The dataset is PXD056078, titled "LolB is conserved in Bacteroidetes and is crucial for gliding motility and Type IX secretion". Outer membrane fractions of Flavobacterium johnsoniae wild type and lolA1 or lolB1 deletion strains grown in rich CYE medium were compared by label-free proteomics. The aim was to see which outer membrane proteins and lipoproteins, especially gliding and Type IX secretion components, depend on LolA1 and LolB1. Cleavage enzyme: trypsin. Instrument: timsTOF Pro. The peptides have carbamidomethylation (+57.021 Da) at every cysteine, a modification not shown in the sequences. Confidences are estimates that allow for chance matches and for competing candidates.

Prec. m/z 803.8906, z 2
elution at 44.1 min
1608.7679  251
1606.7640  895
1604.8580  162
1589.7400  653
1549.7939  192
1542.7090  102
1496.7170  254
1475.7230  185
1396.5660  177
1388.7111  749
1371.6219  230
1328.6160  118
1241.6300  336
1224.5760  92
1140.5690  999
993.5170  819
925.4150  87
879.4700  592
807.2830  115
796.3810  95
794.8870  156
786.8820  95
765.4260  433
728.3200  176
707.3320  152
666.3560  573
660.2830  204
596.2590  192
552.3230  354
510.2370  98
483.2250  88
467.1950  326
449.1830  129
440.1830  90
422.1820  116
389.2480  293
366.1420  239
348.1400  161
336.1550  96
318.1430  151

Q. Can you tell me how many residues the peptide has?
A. A total of 13 residues.

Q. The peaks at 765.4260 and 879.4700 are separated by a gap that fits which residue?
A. Here the gap is 114.0440, a match for asparagine (N) with its residue mass of 114.0429.

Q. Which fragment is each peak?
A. 389.2480 = y_3, 552.3230 = y_4, 666.3560 = y_5, 765.4260 = y_6, 879.4700 = y_7, 993.5170 = y_8, 1140.5690 = y_9, 1241.6300 = y_10, 1388.7111 = y_11, 1475.7230 = y_12, 366.1420 = b_3, 467.1950 = b_4, 728.3200 = b_6, 348.1400 = b_3-H2O, 449.1830 = b_4-H2O, 596.2590 = b_5-H2O, 794.8870 = precursor-H2O 2+, 1606.7640 = precursor, 318.1430 = SFT-H2O internal, 336.1550 = SFT internal, 483.2250 = SFTF internal, 510.2370 = FTFN internal

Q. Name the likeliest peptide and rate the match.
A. MSFTFNNVNYTLR
Probability: 99%

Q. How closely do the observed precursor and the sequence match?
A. The error is +3.5 ppm, given a calculated m/z of 803.8878.